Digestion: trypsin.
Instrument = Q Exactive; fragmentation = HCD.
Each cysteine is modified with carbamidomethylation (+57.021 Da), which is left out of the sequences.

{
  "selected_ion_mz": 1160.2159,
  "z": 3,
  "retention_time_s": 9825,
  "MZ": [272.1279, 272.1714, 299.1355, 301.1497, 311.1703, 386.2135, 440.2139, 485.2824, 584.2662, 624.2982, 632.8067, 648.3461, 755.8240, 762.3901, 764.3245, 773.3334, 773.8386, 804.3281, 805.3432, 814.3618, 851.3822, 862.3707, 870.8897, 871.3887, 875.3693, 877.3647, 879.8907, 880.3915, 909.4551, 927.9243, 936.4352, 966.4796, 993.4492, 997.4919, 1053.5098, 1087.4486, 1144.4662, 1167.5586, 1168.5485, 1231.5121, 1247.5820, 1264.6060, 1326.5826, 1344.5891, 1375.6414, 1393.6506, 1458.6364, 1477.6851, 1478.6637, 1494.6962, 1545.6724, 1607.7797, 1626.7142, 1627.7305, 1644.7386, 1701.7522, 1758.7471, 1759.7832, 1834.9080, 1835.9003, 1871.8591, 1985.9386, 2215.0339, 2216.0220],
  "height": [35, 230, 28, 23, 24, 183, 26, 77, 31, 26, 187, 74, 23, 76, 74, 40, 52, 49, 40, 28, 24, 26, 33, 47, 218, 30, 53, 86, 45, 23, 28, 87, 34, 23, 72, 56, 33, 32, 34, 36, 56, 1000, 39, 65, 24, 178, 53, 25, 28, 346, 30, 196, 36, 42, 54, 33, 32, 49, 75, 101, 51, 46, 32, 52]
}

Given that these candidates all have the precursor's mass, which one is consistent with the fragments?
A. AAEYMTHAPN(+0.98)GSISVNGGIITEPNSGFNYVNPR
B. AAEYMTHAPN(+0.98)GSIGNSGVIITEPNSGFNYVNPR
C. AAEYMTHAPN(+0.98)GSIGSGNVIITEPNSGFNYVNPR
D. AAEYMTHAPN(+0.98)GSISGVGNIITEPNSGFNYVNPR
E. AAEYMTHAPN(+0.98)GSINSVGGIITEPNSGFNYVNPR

E. Matched fragment ions of the b and y series: 30 for A, 26 for B, 28 for C, 28 for D and 32 for E.

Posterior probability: 0.98
Peak identities:
| m/z | ion |
|---|---|
| 272.1279 | b3 |
| 272.1714 | y2 |
| 299.1355 | int PNS |
| 301.1497 | int NSV |
| 311.1703 | int VNP |
| 386.2135 | y3 |
| 485.2824 | y4 |
| 584.2662 | int PN(+0.98)GSIN |
| 624.2982 | y11-NH3^2 |
| 632.8067 | y11^2 |
| 648.3461 | y5 |
| 762.3901 | y6 |
| 764.3245 | b15-H2O^2 |
| 773.3334 | b15^2 |
| 773.8386 | b15^2 13C |
| 804.3281 | b7 |
| 814.3618 | b16-NH3^2 |
| 851.3822 | b17^2 |
| 870.8897 | b18-H2O^2 |
| 871.3887 | b18-H2O^2 13C |
| 875.3693 | b8 |
| 879.8907 | b18^2 |
| 880.3915 | b18^2 13C |
| 909.4551 | y7 |
| 927.9243 | b19-NH3^2 |
| 936.4352 | b19^2 |
| 966.4796 | y8 |
| 1053.5098 | y9 |
| 1087.4486 | b10 |
| 1144.4662 | b11 |
| 1167.5586 | y10 |
| 1231.5121 | b12 |
| 1247.5820 | y11-NH3 |
| 1264.6060 | y11 |
| 1326.5826 | b13-H2O |
| 1344.5891 | b13 |
| 1375.6414 | y12-H2O |
| 1393.6506 | y12 |
| 1458.6364 | b14 |
| 1477.6851 | y13-NH3 |
| 1494.6962 | y13 |
| 1545.6724 | b15 |
| 1607.7797 | y14 |
| 1626.7142 | b16-H2O |
| 1627.7305 | b16-H2O 13C |
| 1644.7386 | b16 |
| 1701.7522 | b17 |
| 1834.9080 | y17 |
| 1835.9003 | y17 13C |
| 1871.8591 | b19 |
| 2215.0339 | b22 |
| 2216.0220 | b22 13C |